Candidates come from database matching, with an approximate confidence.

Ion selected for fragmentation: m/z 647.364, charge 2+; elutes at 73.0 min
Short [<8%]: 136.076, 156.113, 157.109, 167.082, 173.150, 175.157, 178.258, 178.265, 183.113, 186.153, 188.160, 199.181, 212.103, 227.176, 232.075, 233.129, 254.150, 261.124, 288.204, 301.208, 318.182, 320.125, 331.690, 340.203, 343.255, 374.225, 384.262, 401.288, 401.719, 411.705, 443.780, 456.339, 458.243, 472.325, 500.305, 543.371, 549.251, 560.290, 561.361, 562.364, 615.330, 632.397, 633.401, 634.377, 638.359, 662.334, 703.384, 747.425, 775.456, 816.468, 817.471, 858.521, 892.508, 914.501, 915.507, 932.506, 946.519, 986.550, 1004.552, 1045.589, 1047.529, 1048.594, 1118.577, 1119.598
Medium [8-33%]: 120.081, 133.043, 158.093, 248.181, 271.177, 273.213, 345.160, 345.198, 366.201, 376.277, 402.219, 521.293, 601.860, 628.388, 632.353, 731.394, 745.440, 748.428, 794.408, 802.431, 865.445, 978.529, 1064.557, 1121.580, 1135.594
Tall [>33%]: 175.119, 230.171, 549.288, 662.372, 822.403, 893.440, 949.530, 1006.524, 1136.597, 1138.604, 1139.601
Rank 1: (+229.16)-DGFLC(+57.02)ALLR (99%)
Explained intensity: 58%; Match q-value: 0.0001; Precursor neutral mass: 1292.713 Da
Assigned peaks: 120.081 -> imm F, 133.043 -> imm C(cam), 157.109 -> y1-H2O, 158.093 -> y1-NH3, 175.119 -> y1, 199.181 -> int. LL-CO, 227.176 -> int. LL, 230.171 -> whole tag, 232.075 -> int. C(+57.02)A, 271.177 -> y2-NH3, 288.204 -> y2, 318.182 -> int. GFL, 345.160 -> int. LC(+57.02)A, 345.198 -> b1, 374.225 -> a2, 384.262 -> y3-NH3, 401.288 -> y3, 402.219 -> b2, 458.243 -> int. LC(+57.02)AL, 472.325 -> y4, 521.293 -> a3, 549.288 -> b3, 615.330 -> y5-NH3, 632.353 -> y5, 634.377 -> a4, 638.359 -> precursor-H2O(2+), 662.372 -> b4, 745.440 -> y6, 794.408 -> a5, 822.403 -> b5, 865.445 -> a6, 892.508 -> y7, 893.440 -> b6, 932.506 -> y8-NH3, 949.530 -> y8, 978.529 -> a7, 1006.524 -> b7, 1119.598 -> b8

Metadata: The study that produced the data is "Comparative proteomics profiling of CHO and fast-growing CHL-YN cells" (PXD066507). This sample is of Cricetulus griseus origin. Proteolytic enzyme: trypsin. The spectra come from Orbitrap Fusion Lumos, and fragmentation was by HCD.